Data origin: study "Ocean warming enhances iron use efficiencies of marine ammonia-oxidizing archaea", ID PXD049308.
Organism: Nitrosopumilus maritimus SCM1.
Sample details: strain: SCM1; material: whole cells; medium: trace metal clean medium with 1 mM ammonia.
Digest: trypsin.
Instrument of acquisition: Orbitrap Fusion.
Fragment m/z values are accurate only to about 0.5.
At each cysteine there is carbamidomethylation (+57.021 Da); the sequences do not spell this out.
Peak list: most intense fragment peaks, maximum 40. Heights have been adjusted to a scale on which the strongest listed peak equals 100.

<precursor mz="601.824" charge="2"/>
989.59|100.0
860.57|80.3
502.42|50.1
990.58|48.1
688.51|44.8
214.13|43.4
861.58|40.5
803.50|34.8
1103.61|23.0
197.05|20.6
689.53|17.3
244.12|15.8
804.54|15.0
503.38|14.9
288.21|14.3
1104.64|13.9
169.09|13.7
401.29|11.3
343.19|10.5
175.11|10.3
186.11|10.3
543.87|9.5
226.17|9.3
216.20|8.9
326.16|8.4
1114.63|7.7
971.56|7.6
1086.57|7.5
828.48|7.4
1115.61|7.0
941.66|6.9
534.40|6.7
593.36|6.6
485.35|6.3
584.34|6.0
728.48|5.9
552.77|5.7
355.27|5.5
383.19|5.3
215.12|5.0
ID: VNEGDSVTILR
Estimated confidence: firm, 99%
Other candidates: none
PTMs: none
Matched intensity: 84%
Protein's organism: Nitrosopumilus maritimus
Order taken from the database: S6-V7
Annotation:
ion	m/z
y1+	175.11
y2+	288.21
y3+	401.29
y4+	502.42
y6+	688.51
y7+	803.50
y8+	860.57
y9+	989.59
y10+	1103.61
y10++	552.77
b2+	214.13
b3+	343.19
y4-NH3+	485.35
y9-H2O+	971.56
y10-NH3+	1086.57
b2-NH3+	197.05
b3-NH3+	326.16
b4-NH3+	383.19
a2+	186.11
y4+ 13C	503.38
y6+ 13C	689.53
y7+ 13C	804.54
y8+ 13C	861.58
y9+ 13C	990.58
y10+ 13C	1104.64